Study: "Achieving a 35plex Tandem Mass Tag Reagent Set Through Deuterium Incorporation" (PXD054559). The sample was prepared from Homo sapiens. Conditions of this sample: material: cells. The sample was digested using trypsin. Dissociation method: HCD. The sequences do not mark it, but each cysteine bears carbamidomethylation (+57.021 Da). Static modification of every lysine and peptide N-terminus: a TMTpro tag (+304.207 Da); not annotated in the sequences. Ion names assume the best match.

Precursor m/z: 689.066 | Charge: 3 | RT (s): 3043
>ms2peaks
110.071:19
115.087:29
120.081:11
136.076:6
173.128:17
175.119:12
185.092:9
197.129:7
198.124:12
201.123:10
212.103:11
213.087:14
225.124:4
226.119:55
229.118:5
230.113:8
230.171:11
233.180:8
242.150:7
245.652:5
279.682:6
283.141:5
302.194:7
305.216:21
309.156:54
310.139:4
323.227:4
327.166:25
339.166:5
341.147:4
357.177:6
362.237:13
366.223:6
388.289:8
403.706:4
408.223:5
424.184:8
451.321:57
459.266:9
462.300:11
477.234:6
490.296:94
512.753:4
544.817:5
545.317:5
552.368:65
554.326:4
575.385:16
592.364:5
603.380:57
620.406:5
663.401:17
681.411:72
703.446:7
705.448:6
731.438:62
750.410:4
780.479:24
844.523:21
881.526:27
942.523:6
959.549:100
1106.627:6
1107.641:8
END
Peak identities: 451.321 -> y1 +K | 552.368 -> y2 +T | 681.411 -> y3 +E | 780.479 -> y4 +V | 881.526 -> y5 +T | 362.237 -> b1 +G | 490.296 -> b2 +Q | 603.380 -> b3 +I | 731.438 -> b4 +Q | 844.523 -> b5 +L | 959.549 -> b6 +D | 663.401 -> y3-H2O | 544.817 -> y7-H2O^2+ | 942.523 -> b6-NH3 | 462.300 -> a2 | 575.385 -> a3 | 703.446 -> a4 | 173.128 -> int TV-CO | 185.092 -> int DP-CO | 198.124 -> int PQ-CO | 201.123 -> int TV | 212.103 -> int QT-H2O | 213.087 -> int DP | 226.119 -> int PQ | 229.118 -> int LD | 230.113 -> int QT | 242.150 -> int QI | 309.156 -> int PQT-H2O | 327.166 -> int PQT | 341.147 -> int DPQ | 357.177 -> int QLD | 305.216 -> cleaved tag | 545.317 -> y7-H2O^2+ isotope
Rank 1: GQIQLDPQTVETK
ID confidence: 0.99
Chemical formula: C78[13C]14H155N19[15N]4O29
Share of listed intensity explained: 80%
Observed mass: 2064.176 Da
Residues whose order the peaks leave open: P7-Q8